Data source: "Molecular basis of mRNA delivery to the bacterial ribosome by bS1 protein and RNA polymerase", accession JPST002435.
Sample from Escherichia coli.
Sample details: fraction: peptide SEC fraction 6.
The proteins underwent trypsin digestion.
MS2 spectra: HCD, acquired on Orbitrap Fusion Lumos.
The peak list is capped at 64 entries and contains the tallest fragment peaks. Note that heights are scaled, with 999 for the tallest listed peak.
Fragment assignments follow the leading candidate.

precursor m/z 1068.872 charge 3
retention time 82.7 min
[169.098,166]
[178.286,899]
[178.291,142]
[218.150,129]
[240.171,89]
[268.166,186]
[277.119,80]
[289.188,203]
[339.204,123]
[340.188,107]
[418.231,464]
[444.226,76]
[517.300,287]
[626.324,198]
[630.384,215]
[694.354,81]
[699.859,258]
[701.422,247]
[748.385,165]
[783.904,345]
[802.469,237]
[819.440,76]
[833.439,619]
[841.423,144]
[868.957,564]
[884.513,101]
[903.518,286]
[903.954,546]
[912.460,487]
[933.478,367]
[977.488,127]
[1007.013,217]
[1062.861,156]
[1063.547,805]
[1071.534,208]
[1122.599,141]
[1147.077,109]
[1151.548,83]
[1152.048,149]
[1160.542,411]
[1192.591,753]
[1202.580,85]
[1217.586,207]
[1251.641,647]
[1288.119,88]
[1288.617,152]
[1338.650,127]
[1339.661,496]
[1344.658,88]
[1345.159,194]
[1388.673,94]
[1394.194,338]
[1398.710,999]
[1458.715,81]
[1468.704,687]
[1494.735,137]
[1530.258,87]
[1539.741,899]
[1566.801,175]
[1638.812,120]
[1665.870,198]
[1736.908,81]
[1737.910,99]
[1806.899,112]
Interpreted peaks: none made
Suggested sequence: unknown